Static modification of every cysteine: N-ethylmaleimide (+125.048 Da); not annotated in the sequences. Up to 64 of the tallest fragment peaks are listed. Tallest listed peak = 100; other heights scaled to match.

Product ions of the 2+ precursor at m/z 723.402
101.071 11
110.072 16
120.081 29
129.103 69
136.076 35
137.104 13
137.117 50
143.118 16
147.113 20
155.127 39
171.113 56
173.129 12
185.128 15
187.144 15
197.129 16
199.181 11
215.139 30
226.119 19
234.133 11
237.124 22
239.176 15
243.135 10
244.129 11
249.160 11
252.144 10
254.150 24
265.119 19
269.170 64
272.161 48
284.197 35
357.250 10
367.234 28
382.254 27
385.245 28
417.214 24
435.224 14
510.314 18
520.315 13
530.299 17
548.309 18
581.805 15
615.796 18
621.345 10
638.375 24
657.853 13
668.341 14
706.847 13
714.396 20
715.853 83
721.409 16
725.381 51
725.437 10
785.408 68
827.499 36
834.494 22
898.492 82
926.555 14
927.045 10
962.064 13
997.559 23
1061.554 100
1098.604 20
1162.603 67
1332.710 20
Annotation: 101.071 = imm(Q), 136.076 = imm(Y), 137.117 = y1-H2O+, 143.118 = a2+, 155.127 = y1+, 171.113 = b2+, 187.144 = LT-CO internal, 197.129 = LT-H2O internal, 215.139 = LT internal, 237.124 = TY-CO internal, 252.144 = y2-NH3+, 254.150 = GLT-H2O internal, 265.119 = TY internal, 269.170 = y2+, 272.161 = GLT internal, 284.197 = b3+, 357.250 = a4+, 367.234 = b4-H2O+, 382.254 = y3+, 385.245 = b4+, 435.224 = GLTY internal, 510.314 = y4+, 520.315 = a5+, 530.299 = b5-H2O+, 548.309 = b5+, 581.805 = y9++, 621.345 = y5-NH3+, 638.375 = y5+, 657.853 = y11-H2O++, 714.396 = precursor-H2O++, 721.409 = y6-CH4SO+, 785.408 = y6+, 834.494 = y7-CH4SO+, 898.492 = y7+, 997.559 = y8-CH4SO+, 1061.554 = y8+, 1098.604 = y9-CH4SO+, 1162.603 = y9+, 1332.710 = y11+
Best candidate: IGLTYLM[+15.9949]QQLNK[+8.0142]
Probability correct: 99%
Next best: none
Modifications: oxidation on M7 and a heavy SILAC label on K12 | Chemical formula: C58[13C]6H108N14[15N]2O19S | Matched intensity: 68% | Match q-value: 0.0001 | Protein: Nuclear autoantigenic sperm protein homolog (Nasp, Q9I7K6) | Protein's organism: Drosophila melanogaster | Precursor neutral mass: 1444.789 Da | Order taken from the database: none

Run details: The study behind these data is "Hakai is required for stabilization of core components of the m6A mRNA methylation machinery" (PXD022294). The origin of the sample is Drosophila melanogaster. Sample details: strain: S2R+; material: cells; silac mix: Hakai knockdown (heavy) vs lacZ control knockdown (light), forward. The enzyme used for digestion was trypsin. The spectra come from Q Exactive Plus, and fragmentation was by HCD.